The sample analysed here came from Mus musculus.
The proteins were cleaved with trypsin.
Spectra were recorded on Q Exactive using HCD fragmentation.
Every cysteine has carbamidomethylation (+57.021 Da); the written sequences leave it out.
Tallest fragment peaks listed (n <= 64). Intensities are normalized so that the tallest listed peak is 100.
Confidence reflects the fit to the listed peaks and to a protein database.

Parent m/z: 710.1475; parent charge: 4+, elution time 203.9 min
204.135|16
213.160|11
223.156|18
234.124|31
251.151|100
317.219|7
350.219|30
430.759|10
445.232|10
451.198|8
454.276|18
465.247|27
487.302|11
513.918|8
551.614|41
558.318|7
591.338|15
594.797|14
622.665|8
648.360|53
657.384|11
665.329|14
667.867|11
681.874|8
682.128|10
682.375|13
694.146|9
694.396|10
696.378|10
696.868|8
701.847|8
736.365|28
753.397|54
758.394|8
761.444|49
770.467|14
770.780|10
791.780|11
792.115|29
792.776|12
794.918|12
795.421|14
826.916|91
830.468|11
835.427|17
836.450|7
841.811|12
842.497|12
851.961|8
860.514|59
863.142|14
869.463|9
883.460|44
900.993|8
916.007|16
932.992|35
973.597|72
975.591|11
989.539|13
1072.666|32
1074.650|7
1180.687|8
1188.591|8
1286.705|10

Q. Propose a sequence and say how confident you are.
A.
1. LHVDPENFRLLGNM[Oxidation]IVIVLGHHLGK (0.99)

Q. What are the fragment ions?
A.
- b2, 251.15
- b14 2+, 826.92
- y9, 973.60
- y8, 860.51
- b13 2+, 753.40
- y6, 648.36
- y7, 761.44
- b15 2+, 883.46
- b14 3+, 551.61
- b16 2+, 932.99
- y10, 1072.67
- b3, 350.22
- y21 3+ isotope, 792.12
- b4, 465.25
- y4, 454.28
- a2, 223.16
- y2, 204.14
- y5, 591.34
- y23 3+, 863.14
- b17 2+, 989.54
- y24 4+ 2nd isotope, 682.38
- b11 2+, 667.87
- internal-IV, 213.16
- y9 2+, 487.30
- y21 3+, 791.78
- internal-LGHH, 445.23
- y8 2+, 430.76
- y24 4+ isotope, 682.13
- precursor-CH4SO 4+ isotope, 694.40
- b12 2+, 696.38
- precursor-CH4SO 4+, 694.15
- y24 4+, 681.87
- y3, 317.22